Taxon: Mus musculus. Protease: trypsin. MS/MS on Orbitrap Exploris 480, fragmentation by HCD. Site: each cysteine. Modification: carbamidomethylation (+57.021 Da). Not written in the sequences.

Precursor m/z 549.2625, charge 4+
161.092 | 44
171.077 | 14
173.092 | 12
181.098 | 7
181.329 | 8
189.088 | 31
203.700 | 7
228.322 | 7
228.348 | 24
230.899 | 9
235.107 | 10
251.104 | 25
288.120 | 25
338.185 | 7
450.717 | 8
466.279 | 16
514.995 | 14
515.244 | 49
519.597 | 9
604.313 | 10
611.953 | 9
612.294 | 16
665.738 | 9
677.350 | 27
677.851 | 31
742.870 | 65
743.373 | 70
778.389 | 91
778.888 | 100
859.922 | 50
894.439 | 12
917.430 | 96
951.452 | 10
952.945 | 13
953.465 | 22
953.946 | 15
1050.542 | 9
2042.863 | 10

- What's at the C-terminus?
  Arginine, symbol R.

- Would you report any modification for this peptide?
  No reportable modification.

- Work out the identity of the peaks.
  338.19 = y2+ +YR, 466.28 = y3+ +K, 894.44 = y7+, 951.45 = y8+ +G, 1050.54 = y9+ +V, 677.35 = y11++ +FR, 742.87 = y12++ +M, 778.39 = y13++ +A, 859.92 = y14++ +Y, 917.43 = y15++ +D, 611.95 = y15+++, 952.95 = y16++ +A, 189.09 = b2+ +TS, 171.08 = b2-H2O+, 161.09 = a2+, 173.09 = internal-TA, 235.11 = internal-YA, 288.12 = internal-TAD, 612.29 = y15+++ 13C, 677.85 = y11++ 13C, 743.37 = y12++ 13C, 778.89 = y13++ 13C

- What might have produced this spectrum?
  TSTADYAMFRVGPESDKYR (near certain, 99%)

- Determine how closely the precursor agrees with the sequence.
  Referenced to the computed m/z of 549.2613, the error is +2.2 ppm.